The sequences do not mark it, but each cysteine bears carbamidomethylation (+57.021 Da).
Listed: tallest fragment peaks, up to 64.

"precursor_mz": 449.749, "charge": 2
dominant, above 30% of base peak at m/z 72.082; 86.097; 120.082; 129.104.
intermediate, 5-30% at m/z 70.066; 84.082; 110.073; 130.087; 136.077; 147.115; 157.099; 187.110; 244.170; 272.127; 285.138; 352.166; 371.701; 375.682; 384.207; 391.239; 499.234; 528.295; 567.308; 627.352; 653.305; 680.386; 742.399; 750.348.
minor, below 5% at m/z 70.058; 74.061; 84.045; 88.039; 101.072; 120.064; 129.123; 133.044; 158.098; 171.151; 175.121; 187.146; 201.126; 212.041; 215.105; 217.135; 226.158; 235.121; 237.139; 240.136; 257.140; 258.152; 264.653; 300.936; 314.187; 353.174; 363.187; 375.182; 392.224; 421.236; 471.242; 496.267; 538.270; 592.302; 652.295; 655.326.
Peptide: GVDVHFPK
Confidence in the match: very high
Theoretical neutral mass: 897.4709 Da
Cleavages seen: 7 of 7
Protein: Neuroblast differentiation-associated protein AHNAK (AHNAK, Q09666)
Protein positions: 5679-5686
Residues the ladder does not order: none
Marked peaks: a_2 at 129.104, V immonium at 72.082, F immonium at 120.082, P immonium at 70.066, DVH internal at 352.166, b_2 at 157.099, y_6 at 742.399, H immonium at 110.073, y_1 at 147.115, y_2 at 244.170, DVHF internal at 499.234, K-NH3 immonium at 84.082, HF internal at 285.138, y_3 at 391.239, b_3 at 272.127, y_4 at 528.295, y_1-NH3 at 130.087, VHF internal at 384.207, VD-CO internal at 187.110, y_6++ at 371.701, y_5++ at 314.187, y_2-H2O at 226.158, y_7++ at 421.236, y_4++ at 264.653, b_6 at 655.326, D immonium at 88.039, VD internal at 215.105, VH internal at 237.139, y_6-NH3++ at 363.187

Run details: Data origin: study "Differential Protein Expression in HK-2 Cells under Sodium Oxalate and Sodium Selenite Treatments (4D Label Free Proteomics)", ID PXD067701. Organism(s): Homo sapiens. The sample: strain: HK-2; material: cells. The proteins had been digested by trypsin. The instrument was Q Exactive, and the fragmentation method was HCD.